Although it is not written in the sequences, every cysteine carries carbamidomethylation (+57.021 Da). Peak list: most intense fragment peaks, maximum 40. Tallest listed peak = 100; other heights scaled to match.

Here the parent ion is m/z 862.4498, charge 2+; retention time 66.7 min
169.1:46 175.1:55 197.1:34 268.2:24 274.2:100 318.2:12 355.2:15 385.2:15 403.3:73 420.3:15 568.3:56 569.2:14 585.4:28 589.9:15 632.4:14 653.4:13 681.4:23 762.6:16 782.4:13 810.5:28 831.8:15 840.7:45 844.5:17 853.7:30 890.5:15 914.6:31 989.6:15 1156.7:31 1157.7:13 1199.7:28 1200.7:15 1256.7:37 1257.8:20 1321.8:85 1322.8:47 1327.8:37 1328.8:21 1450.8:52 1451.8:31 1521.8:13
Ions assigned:
175.1  y1 +R
274.2  y2 +V
403.3  y3 +E
914.6  y8
1156.7  y10 +LE
318.2  b3 +AVF
568.3  b5 +LD(na)
681.4  b6 +L
810.5  b7 +E
1321.8  b12
1450.8  b13 +E
385.2  y3-H2O
890.5  b8-NH3
653.4  a6
1521.8  a14
853.7  precursor-H2O^2
569.2  b5 iso1
1157.7  y10 iso1
1322.8  b12 iso1
1451.8  b13 iso1
Call: AVFLDLEPTVVDEVR plus a sodium ion in place of a proton (+21.982 Da), site not determined
Confidence: strong

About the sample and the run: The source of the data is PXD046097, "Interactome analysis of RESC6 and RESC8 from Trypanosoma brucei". Sample from Trypanosoma brucei. Experimental condition: strain: procyclic form 29-13; material: mitochondrial extract; extract: streptavidin pulldown of biotinylated proteins; genotype: RESC8-TurboID, RESC14 RNAi. Proteins were cut into peptides with trypsin. Recorded with HCD fragmentation (instrument: Orbitrap Fusion Lumos). Low-resolution MS/MS; allow 0.5 m/z on fragment masses.